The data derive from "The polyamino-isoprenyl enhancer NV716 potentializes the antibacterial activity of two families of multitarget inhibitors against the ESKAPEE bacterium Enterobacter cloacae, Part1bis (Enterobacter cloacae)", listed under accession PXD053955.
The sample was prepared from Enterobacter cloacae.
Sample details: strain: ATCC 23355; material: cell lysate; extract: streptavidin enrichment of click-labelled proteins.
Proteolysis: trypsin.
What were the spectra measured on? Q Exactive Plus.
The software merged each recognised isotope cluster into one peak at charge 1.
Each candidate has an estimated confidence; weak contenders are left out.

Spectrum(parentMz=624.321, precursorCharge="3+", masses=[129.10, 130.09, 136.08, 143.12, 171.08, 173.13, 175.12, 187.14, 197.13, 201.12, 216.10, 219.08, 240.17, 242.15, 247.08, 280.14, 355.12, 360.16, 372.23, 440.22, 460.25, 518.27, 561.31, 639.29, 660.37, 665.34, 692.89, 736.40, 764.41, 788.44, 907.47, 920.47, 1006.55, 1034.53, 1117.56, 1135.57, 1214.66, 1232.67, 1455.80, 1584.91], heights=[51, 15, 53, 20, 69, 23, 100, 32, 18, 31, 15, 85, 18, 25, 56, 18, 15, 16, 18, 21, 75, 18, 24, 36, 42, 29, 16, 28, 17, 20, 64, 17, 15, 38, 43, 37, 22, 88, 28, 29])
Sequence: DMLAAHPAINTIYGIDR
Estimated confidence: 99%
PTMs: none | Calculated monoisotopic mass: 1869.9407 Da | Intensity explained: 50% | Bonds covered: 7 of 16 | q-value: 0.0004 | Protein match: Lipopolysaccharide heptosyltransferase 3 (rfaQ, A0A7H8UAJ5) | Organism: Enterobacter cloacae | Measured neutral mass: 1869.941 Da
Assignments:
136.08 immonium Y
175.12 y1+
216.10 int(NT)
219.08 a2+
247.08 b2+
280.14 int(AAH)
360.16 b3+
460.25 y4+
639.29 b6+
736.40 y6+
920.47 b9+
1117.56 b11-H2O+
1135.57 b11+
1214.66 y11-H2O+
1232.67 y11+